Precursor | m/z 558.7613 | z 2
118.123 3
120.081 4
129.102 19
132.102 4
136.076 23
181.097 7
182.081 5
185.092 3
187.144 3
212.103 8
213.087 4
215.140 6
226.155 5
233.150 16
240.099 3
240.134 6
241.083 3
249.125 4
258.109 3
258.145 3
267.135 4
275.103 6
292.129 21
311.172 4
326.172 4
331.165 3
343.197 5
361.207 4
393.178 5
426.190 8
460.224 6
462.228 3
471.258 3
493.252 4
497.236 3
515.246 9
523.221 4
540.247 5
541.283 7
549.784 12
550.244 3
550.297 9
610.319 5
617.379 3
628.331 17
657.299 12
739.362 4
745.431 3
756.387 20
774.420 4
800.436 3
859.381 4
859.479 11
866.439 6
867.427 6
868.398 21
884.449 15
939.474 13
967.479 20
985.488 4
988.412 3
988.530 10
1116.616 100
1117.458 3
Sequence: KEFDHPNVM (confidence 99%)
Explained intensity: 19%; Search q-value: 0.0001; Protein: Tyrosine-protein kinase receptor UFO (AXL, P30530); Species: Homo sapiens; Observed mass: 1115.508 Da; Residues the ladder does not order: F3-H5, P6-N7
Annotation: b7 (868.40); b8 (967.48); a8 (939.47); b5 (657.30); b7-NH3++ (426.19); b2-H2O (240.13); y4 (460.22); y2 (249.13); y7 (859.38); Imm-F (120.08); precursor-NH3++ (550.24); b2 (258.15); y8 (988.41)
Another precursor seems to contribute: KEQELQQTL, 2+, precursor 558.80. Ions: y1 (132.10); y2 (233.15); y3 (361.21); b4 (515.25); b5 (628.33); b6 (756.39); b7 (884.45)

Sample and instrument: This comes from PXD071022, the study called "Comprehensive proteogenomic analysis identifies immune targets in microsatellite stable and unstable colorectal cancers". The sample derives from Homo sapiens. The peptides under study were measured in the absence of a protease digestion step. Data acquired on Orbitrap Ascend.